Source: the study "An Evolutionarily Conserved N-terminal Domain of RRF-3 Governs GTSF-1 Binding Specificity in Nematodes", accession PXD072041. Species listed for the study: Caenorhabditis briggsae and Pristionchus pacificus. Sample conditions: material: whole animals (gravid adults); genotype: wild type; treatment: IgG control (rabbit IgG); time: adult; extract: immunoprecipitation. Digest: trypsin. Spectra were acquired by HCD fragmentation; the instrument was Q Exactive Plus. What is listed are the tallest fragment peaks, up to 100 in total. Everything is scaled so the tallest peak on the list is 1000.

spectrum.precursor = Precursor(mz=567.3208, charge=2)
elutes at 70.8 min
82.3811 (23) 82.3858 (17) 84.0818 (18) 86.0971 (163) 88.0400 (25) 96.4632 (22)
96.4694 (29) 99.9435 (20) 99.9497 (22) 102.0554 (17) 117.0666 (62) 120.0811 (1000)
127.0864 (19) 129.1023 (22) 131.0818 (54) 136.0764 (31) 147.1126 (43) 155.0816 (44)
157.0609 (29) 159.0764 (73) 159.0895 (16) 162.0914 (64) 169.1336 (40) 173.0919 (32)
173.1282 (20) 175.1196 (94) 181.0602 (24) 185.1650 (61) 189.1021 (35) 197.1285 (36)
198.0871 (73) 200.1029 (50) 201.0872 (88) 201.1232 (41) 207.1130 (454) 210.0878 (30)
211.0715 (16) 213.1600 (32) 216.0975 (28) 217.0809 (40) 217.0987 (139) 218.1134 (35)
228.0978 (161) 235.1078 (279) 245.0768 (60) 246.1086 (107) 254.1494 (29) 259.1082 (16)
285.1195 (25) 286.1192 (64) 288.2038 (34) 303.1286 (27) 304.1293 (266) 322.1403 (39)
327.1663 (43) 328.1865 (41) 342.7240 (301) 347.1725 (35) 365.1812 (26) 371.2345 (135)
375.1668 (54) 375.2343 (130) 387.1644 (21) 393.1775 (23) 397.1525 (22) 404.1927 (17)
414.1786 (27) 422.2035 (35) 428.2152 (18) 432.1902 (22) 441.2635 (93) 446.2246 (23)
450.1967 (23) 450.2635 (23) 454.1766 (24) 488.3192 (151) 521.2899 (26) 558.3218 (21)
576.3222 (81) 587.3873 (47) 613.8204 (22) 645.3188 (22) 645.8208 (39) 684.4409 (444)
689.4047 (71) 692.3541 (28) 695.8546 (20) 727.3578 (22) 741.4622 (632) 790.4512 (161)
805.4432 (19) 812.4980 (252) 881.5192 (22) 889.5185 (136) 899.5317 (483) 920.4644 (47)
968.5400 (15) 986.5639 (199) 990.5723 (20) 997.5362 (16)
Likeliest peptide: FSSAGPVLSIR [99%]
Modifications: none | Molecular formula: C51H84N14O15 | Calculated mass: 1132.6241 Da | Observed mass: 1132.627 Da | Order not shown by the fragments: none
Assigned peaks: 120.0811 (imm. F); 741.4622 (y7); 899.5317 (y9); 207.1130 (a2); 684.4409 (y6); 342.7240 (y6²⁺); 235.1078 (b2); 304.1293 (b3-H2O); 812.4980 (y8); 986.5639 (y10); 86.0971 (imm. L/I); 228.0978 (internal-SSA-H2O); 488.3192 (y4); 217.0987 (b2-H2O); 371.2345 (y7²⁺); 375.2343 (y3); 246.1086 (internal-SSA); 175.1196 (y1); 441.2635 (y9-H2O²⁺); 198.0871 (internal-SAG-H2O); 159.0764 (internal-SA); 185.1650 (internal-VL-CO); 375.1668 (b4-H2O); 131.0818 (internal-SA-CO); 587.3873 (y5); 155.0816 (internal-GP); 201.1232 (internal-LS); 169.1336 (internal-PV-CO); 322.1403 (b3); 197.1285 (internal-PV); 422.2035 (a5); 288.2038 (y2); 213.1600 (internal-VL); 254.1494 (internal-GPV); 216.0975 (internal-SAG); 303.1286 (internal-SSAG); 365.1812 (a4); 450.1967 (b5); 393.1775 (b4); 432.1902 (b5-H2O); 881.5192 (y9-H2O); 173.1282 (internal-LS-CO); 127.0864 (internal-GP-CO)